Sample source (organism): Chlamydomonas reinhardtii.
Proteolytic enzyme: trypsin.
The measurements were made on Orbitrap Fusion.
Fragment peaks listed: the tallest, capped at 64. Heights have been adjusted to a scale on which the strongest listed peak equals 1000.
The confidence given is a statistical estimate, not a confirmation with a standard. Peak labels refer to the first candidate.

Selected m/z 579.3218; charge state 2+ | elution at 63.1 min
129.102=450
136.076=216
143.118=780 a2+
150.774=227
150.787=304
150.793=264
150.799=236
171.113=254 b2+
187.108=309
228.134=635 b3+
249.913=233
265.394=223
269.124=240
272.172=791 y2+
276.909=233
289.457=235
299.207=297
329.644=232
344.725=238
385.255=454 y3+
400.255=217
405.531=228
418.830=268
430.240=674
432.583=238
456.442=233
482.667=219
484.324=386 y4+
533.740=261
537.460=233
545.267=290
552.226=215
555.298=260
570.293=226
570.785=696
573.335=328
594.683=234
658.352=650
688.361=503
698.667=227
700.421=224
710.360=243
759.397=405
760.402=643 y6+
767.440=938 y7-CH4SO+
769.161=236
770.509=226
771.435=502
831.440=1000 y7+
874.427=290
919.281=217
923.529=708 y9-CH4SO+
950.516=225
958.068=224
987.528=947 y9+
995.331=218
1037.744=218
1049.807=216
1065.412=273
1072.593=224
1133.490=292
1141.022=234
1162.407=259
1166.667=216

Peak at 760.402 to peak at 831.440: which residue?
They sit 71.038 apart, and that matches alanine (A) (residue mass 71.037).

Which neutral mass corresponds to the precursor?
1156.629 Da, i.e. (m/z − 1.00728) × 2.

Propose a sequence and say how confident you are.
AVGVAM[Oxidation]EVIPR
Probability: 0.99

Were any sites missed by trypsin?
No site was missed.